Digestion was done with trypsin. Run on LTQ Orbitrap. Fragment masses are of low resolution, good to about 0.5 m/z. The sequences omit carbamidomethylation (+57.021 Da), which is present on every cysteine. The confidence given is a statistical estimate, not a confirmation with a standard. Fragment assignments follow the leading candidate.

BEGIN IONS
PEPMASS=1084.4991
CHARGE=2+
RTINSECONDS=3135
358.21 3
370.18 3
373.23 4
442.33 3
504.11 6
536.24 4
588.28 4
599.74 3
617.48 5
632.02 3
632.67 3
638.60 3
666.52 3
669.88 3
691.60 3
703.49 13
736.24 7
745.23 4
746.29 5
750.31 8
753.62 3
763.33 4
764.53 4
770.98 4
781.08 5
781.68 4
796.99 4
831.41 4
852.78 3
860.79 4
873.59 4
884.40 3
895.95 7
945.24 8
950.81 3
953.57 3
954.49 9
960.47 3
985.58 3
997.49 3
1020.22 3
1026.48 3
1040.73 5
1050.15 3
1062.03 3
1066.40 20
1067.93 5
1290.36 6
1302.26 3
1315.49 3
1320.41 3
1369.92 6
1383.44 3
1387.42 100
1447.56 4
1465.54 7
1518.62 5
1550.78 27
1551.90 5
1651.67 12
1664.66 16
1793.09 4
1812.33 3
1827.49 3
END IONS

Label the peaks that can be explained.
504.11 y3; 632.02 y4; 703.49 y5; 763.33 b6-H2O; 831.41 y6; 945.24 y16-H2O++; 954.49 y16++; 960.47 y7; 1290.36 y11; 1320.41 b12-NH3; 1387.42 y12; 1447.56 b13-H2O; 1465.54 b13; 1518.62 b14-H2O; 1550.78 y13; 1551.90 y13 M+1; 1651.67 y14; 1664.66 b15

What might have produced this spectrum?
{"FIQQTYPSGGEEQAQYCR(+6)": "confident, 99%"}

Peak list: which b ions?
b13 and b15.

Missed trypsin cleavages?
Count: 0.

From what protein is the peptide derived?
Programmed cell death 6-interacting protein (Pdcd6ip, Q9WU78), residues 24 to 41.

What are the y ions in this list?
y3, y4, y5, y6, y7, y11, y12, y13, y14 and y16.